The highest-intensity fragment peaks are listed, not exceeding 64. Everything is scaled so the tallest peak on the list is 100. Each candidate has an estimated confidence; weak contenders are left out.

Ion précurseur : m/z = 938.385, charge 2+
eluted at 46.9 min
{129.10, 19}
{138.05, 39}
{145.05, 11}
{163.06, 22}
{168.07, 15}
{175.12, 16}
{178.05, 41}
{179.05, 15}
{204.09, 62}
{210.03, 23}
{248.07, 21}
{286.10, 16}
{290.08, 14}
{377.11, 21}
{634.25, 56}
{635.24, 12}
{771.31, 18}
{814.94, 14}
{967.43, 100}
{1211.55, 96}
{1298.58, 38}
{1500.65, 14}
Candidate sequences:
  SC(+57.02)ESNSPFPVHPGTAEC(+57.02): confident, 99%
Mods: carbamidomethylation on C2 and carbamidomethylation on C17
Formula: C77H114N22O29S2
Calculated monoisotopic mass: 1874.7563 Da
Bonds covered: 8 of 16
Protein match: Vitamin D-binding protein (GC, P02774)
Location: 95-111
Taxon: Homo sapiens
Neutral mass: 1874.755 Da
Specificity: one end was not made by the enzyme
Assignments: 179.05 [y1], 634.25 [y6], 771.31 [y7], 967.43 [y9], 1211.55 [y11], 1298.58 [y12], 248.07 [b2], 377.11 [b3], 290.08 [y2-H2O]

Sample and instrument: Derived from Homo sapiens. Sample details: material: depleted plasma; time: baseline; treatment: none (pre-treatment); clinical group: axial spondyloarthritis, non-responder. Digestion was done with trypsin. Source instrument: Q Exactive HF.